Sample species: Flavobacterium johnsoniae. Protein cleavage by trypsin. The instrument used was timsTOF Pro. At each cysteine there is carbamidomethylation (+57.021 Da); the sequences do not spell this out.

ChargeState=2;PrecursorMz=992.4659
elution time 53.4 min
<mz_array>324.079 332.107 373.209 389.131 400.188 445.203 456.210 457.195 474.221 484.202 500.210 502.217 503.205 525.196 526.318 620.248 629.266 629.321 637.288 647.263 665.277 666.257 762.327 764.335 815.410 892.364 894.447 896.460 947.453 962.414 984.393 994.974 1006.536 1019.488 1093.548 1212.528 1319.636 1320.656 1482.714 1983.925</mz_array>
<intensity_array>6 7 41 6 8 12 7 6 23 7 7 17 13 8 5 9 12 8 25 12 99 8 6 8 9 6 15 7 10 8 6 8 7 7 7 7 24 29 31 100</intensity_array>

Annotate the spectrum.
373.209,y3
629.321,y5
1006.536,y8
1093.548,y9
1319.636,y11
1482.714,y12
389.131,b4
502.217,b5
665.277,b6
762.327,b7
484.202,b5-H2O
647.263,b6-H2O
474.221,a5
637.288,a6
1983.925,precursor
332.107,int(SDE)

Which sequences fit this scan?
GSDELYPESITYQQPEK - 0.99

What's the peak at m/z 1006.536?
It is y8 at m/z 1006.536: the last 8 residues (ITYQQPEK), charge 1+.